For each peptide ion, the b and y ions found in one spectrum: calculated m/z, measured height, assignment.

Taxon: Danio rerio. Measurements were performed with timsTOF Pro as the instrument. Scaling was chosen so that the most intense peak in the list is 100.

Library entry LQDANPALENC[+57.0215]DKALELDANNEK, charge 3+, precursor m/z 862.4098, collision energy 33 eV
357.177 19 b(3)
428.214 73 b(4)
504.241 48 y(4)
542.257 18 b(5)
575.278 13 y(5)
622.828 16 y(11)++
690.305 55 y(6)
710.347 13 b(7)
817.378 52 y(14)++
827.399 28 b(15)++
932.432 36 y(8)
938.441 67 y(16)++
952.473 34 b(9)
1022.486 72 y(18)++
1079.508 100 y(19)++
1115.026 37 y(20)++
1116.553 37 y(10)
1172.540 63 y(21)++

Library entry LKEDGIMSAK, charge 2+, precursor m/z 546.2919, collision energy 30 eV
242.186 24 b(2)
305.182 53 y(3)
371.229 52 b(3)
436.222 49 y(4)
486.256 43 b(4)
543.277 30 b(5)
549.307 44 y(5)
606.328 71 y(6)
656.361 25 b(6)
721.355 48 y(7)
787.402 82 b(7)
850.398 100 y(8)
978.492 25 y(9)

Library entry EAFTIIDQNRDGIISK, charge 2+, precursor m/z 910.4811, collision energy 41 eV
234.145 100 y(2)
347.229 35 y(3)
348.155 43 b(3)
449.203 94 b(4)
460.313 9 y(4)
517.334 32 y(5)
562.287 30 b(5)
632.361 46 y(6)
675.371 26 b(6)
788.462 9 y(7)
790.398 10 b(7)
1030.564 9 y(9)
1145.591 17 y(10)
1258.675 12 y(11)
1303.628 9 b(11)
1472.807 8 y(13)

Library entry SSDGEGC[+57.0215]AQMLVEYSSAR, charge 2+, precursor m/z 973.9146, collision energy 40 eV
246.156 36 y(2)
290.098 22 b(3)
333.188 40 y(3)
420.220 100 y(4)
476.162 63 b(5)
533.184 21 b(6)
583.283 49 y(5)
693.214 37 b(7)
712.326 56 y(6)
764.252 25 b(8)
811.394 47 y(7)
892.310 48 b(9)
924.479 40 y(8)
1023.351 48 b(10)
1055.519 12 y(9)
1136.435 26 b(11)
1183.578 11 y(10)
1235.503 11 b(12)
1254.615 33 y(11)
1364.546 12 b(13)
1527.609 11 b(14)

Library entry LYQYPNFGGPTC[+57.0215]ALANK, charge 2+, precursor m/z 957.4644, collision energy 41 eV
261.156 77 y(2)
277.155 40 b(2)
332.193 67 y(3)
405.213 100 b(3)
445.277 63 y(4)
516.314 42 y(5)
568.277 60 b(4)
665.329 51 b(5)
676.345 50 y(6)
874.445 64 y(8)
926.441 65 b(7)
931.467 47 y(9)
988.488 64 y(10)
1135.556 24 y(11)
1249.599 38 y(12)
1346.652 37 y(13)

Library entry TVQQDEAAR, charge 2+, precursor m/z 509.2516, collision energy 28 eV
317.193 100 y(3)
446.236 84 y(4)
561.263 18 y(5)
572.267 59 b(5)
689.321 88 y(6)
817.380 43 y(7)

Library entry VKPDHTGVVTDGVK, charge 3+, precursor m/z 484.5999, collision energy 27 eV
228.171 25 b(2)
303.203 51 y(3)
368.193 17 b(7)++
417.727 38 b(8)++
418.230 40 y(4)
440.250 26 b(4)
467.261 22 b(9)++
506.775 75 y(10)++
519.277 40 y(5)
564.288 54 y(11)++
577.309 34 b(5)
603.809 66 b(12)++
612.815 100 y(12)++
618.346 89 y(6)
676.862 67 y(13)++
678.357 7 b(6)
717.414 23 y(7)
735.378 34 b(7)
774.436 74 y(8)
834.447 11 b(8)
875.483 51 y(9)
1012.542 5 y(10)
1034.563 5 b(10)
1127.569 14 y(11)
1206.611 9 b(12)

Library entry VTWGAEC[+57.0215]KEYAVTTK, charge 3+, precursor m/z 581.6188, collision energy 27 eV
248.160 10 y(2)
349.208 23 y(3)
406.213 12 y(7)++
448.277 10 y(4)
470.261 7 y(8)++
519.314 14 y(5)
531.240 17 b(9)++
550.276 26 y(9)++
614.798 16 y(10)++
648.290 8 b(11)++
650.316 24 y(11)++
678.827 40 y(12)++
682.377 17 y(6)
748.348 7 b(13)++
771.867 100 y(13)++
804.334 7 b(7)
811.420 7 y(7)
822.390 32 y(14)++
932.429 3 b(8)
939.515 10 y(8)
1061.472 8 b(9)
1099.545 14 y(9)
1228.588 15 y(10)
1295.573 9 b(11)

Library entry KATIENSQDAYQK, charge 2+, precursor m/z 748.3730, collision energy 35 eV
275.171 11 y(2)
301.187 32 b(3)
414.271 81 b(4)
438.235 38 y(3)
509.272 100 y(4)
543.314 40 b(5)
624.299 23 y(5)
657.357 17 b(6)
744.389 29 b(7)
752.357 6 y(6)
839.389 25 y(7)
872.447 25 b(8)
953.432 29 y(8)
987.474 16 b(9)
1058.511 28 b(10)
1082.475 20 y(9)
1195.559 7 y(10)
1221.575 24 b(11)
1296.607 6 y(11)
1349.633 12 b(12)
1367.644 14 y(12)